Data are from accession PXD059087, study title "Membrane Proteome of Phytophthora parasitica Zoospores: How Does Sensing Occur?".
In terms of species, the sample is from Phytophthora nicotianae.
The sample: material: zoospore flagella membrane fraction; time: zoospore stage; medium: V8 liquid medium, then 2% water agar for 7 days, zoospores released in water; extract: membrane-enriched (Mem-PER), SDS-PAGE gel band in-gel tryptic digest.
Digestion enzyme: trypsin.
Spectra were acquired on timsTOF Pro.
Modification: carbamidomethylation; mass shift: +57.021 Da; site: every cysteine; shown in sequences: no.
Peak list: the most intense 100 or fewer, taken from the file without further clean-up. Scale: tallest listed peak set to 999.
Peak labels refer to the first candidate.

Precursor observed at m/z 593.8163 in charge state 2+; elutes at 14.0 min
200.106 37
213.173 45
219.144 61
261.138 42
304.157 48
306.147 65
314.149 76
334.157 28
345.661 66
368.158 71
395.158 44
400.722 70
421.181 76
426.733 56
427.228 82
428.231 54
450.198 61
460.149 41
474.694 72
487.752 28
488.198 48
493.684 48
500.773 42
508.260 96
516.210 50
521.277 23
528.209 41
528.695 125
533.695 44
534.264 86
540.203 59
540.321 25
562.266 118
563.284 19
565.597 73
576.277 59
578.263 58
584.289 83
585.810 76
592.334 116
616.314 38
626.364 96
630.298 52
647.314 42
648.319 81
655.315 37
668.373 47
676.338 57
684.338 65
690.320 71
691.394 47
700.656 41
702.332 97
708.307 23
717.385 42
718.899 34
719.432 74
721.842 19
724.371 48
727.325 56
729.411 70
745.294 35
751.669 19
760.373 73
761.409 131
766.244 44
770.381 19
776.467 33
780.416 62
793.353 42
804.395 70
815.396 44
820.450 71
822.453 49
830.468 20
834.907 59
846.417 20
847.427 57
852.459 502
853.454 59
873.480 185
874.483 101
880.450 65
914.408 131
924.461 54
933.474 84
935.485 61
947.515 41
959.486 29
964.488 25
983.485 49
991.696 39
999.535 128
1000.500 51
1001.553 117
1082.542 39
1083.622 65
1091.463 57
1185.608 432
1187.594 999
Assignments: y2 = 304.157 | b3 = 314.149 | b4 = 427.228 | b5 = 540.321 | y6-NH3 = 630.298 | y6 = 647.314 | y8 = 873.480 | y8 isotope = 874.483 | y9 = 1001.553
Call: NAQLLNAASER (prob. 0.90)
Modifications: none
Chemical formula: C48H83N17O18
Calculated monoisotopic mass: 1185.6102 Da
Intensity explained: 9%
Cleavages seen: 5 of 10
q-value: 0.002
Observed mass: 1185.618 Da
Order not fixed by the main ion series: N1-A2, N6-S9, E10-R11